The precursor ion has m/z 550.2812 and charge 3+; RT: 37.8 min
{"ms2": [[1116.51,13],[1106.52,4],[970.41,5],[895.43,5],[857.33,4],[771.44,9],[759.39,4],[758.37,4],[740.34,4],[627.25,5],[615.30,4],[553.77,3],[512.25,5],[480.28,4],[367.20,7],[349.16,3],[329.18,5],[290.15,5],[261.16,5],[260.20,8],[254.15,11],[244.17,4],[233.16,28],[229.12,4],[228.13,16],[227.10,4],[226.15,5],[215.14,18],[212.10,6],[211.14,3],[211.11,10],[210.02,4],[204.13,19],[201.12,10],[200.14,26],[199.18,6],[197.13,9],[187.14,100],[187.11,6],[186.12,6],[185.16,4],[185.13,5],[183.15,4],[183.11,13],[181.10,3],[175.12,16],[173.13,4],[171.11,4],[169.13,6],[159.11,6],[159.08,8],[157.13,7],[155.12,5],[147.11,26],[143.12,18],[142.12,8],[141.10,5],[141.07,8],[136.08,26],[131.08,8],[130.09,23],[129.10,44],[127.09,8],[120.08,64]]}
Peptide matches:
  TLNLTPNHYDLYGK 99%
PTMs: none; Elemental formula: C75H113N19O23; Theoretical neutral mass: 1647.8257 Da; Precursor error: -2.4 ppm; Bond coverage: 9 of 13; Measured neutral mass: 1647.822 Da; Stretches of unproven order: T1-L2, L4-T5, P6-N7, Y9-D10
Fragment assignments:
| m/z | ion |
|---|---|
| 147.11 | y1 |
| 204.13 | y2 |
| 367.20 | y3 |
| 480.28 | y4 |
| 758.37 | y6 |
| 895.43 | y7 |
| 1106.52 | y9 |
| 553.77 | y9(2+) |
| 215.14 | b2 |
| 329.18 | b3 |
| 129.10 | y1-H2O |
| 130.09 | y1-NH3 |
| 186.12 | y2-H2O |
| 187.11 | y2-NH3 |
| 197.13 | b2-H2O |
| 187.14 | a2 |
| 349.16 | int. PNH |
| 627.25 | int. PNHYD |
| 740.34 | int. PNHYDL |
| 136.08 | imm Y |

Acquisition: Digestion enzyme: trypsin. The experiment used HCD for fragmentation.